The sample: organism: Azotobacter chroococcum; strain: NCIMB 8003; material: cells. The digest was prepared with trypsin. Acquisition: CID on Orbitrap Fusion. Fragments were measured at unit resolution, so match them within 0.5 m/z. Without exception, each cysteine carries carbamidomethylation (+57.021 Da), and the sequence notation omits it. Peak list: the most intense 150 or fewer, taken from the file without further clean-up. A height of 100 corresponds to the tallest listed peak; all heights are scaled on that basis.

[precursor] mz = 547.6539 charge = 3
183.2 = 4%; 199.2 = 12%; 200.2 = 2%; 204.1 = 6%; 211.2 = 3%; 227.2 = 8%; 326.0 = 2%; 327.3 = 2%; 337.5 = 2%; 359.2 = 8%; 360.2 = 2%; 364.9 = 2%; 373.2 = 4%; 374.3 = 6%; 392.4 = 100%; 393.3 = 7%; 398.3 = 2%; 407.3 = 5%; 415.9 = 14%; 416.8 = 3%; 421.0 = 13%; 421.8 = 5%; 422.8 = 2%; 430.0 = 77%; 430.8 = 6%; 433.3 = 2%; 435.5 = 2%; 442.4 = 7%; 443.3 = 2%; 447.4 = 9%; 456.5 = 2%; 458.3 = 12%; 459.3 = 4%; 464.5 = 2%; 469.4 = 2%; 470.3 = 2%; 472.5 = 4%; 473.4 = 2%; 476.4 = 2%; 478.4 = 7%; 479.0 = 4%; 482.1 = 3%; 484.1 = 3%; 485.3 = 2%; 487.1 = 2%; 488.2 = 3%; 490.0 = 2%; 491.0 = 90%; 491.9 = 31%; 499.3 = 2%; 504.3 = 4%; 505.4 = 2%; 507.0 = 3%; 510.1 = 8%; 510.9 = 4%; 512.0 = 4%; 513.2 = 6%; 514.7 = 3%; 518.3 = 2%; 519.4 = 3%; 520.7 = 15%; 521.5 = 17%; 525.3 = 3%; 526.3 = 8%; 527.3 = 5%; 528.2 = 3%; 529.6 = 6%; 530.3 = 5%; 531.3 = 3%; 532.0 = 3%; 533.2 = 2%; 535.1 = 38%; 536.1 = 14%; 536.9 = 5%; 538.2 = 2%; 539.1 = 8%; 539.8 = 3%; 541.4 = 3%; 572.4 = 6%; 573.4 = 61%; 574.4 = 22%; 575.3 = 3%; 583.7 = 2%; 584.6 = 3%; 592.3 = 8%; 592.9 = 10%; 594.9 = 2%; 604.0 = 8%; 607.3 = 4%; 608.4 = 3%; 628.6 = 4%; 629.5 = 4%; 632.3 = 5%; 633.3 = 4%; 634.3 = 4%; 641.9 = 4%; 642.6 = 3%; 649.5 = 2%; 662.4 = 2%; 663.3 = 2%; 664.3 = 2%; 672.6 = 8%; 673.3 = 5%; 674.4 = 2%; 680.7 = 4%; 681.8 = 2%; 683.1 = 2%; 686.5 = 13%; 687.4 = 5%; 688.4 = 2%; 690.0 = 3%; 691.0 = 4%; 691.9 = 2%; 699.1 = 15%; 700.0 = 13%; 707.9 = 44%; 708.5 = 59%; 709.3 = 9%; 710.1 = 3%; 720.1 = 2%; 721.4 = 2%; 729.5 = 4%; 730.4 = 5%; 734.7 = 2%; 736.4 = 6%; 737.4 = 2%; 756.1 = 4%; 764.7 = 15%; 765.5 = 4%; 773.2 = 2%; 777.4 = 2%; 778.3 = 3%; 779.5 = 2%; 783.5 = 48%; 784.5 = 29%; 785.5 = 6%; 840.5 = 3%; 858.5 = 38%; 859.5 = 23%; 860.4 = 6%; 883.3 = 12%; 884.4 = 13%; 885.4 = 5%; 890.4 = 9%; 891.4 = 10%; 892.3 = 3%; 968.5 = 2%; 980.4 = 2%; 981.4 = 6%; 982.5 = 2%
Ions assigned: 359.2 = y3 +IAR | 458.3 = y4 +V | 573.4 = y5 +D | 686.5 = y6 +I | 783.5 = y7 +P | 392.4 = y7^2 | 604.0 = y11^2 | 707.9 = y13^2 +AH | 764.7 = y14^2 +L | 227.2 = b2 +IL | 572.4 = b5 +AHH | 673.3 = b6 +T | 730.4 = b7 +G | 858.5 = b8 +Q | 430.0 = b8^2 | 592.3 = b11^2 +PID | 447.4 = y8-H2O^2 | 421.0 = b8-H2O^2 | 199.2 = a2 | 535.1 = b10^2 or y10^2 | 360.2 = y3 iso1 | 459.3 = y4 iso1 | 574.4 = y5 iso1 | 674.4 = b6 iso1 | 687.4 = y6 iso1 | 784.5 = y7 iso1 | 859.5 = b8 iso1
Possible identities:
  ILAHHTGQPIDVIAR | fairly high, 85%
  ILAHHTGQPLDVIAR | very low, 15%
Formula: C73H121N23O20; Theoretical neutral mass: 1639.9158 Da; Mass error: +14.6 ppm; Backbone bonds with an ion: 11 of 14; Order not shown by the fragments: A3-H4, I13-R15